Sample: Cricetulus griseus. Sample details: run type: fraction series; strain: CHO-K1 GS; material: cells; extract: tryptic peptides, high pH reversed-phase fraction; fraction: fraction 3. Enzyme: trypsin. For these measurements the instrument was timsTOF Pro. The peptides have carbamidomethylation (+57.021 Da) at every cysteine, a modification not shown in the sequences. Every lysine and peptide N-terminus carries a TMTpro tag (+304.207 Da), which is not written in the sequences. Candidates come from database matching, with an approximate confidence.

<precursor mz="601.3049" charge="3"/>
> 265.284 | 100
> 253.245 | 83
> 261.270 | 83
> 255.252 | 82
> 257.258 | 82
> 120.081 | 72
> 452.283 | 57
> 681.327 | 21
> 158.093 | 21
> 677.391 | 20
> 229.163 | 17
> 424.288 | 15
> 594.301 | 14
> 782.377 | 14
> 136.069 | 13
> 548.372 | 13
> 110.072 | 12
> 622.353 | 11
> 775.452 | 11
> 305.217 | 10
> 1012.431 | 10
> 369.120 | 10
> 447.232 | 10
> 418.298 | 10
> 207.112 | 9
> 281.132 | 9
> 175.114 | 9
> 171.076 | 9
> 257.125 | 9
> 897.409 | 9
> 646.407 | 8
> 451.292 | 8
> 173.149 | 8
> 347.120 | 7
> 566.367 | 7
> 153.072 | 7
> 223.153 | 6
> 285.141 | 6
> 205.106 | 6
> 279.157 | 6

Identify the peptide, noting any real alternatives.
- FPQLDDTSFANSR: almost certain

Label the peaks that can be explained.
mz,ion
120.081,imm F
158.093,y1-NH3
424.288,a1
447.232,y4
452.283,b1
594.301,y5
677.391,b3
681.327,y6
782.377,y7
897.409,y8
1012.431,y9

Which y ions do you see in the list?
y4, y5, y6, y7, y8 and y9.

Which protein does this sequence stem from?
Fatty acid synthase (Fasn, G3GXD7), residues 1704 to 1716.

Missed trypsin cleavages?
Count: 0.